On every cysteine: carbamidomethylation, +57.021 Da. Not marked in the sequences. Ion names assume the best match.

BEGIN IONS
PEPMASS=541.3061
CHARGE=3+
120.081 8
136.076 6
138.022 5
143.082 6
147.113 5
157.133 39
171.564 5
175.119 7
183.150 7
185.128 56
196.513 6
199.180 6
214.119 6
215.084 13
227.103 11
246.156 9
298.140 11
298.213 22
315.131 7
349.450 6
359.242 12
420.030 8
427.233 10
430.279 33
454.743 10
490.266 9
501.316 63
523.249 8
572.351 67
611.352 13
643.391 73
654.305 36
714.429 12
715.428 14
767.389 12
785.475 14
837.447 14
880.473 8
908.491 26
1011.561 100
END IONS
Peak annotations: y1 +R 175.119; y2 +A 246.156; y3 +L 359.242; y4 +A 430.279; y5 +A 501.316; y6 +A 572.351; y7 +A 643.391; y8 +A 714.429; y9 +A 785.475; y11 +PE 1011.561; b2 +AL 185.128; b3 +L 298.213; b8 611.352; b10 +PE 837.447; b11 +A 908.491; a2 157.133; AA internal 143.082; AAA internal 214.119; PE internal 227.103; APE internal 298.140
Candidate sequences:
1. ALLAGGGAPEAAAAAALAR (99%)
Modified residues: none | Precursor error: +1.1 ppm | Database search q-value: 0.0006 | Organism: Trichoplusia ni | Observed mass: 1620.896 Da | Cleavage: one end was not made by the enzyme | Order not shown by the fragments: A1-L2, A4-A8, P9-E10

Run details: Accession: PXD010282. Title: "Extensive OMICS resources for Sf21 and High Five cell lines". Species listed for the study: Spodoptera frugiperda and Trichoplusia ni. Recorded for this sample: strain: High Five; material: cells; extract: tryptic peptides, high pH reversed-phase prefractionated; method: MaxQuant Andromeda peak list, HCD FTMS. The proteins had been digested by trypsin. Multiply charged fragments may be listed at their singly charged m/z, since the data were charge-deconvoluted.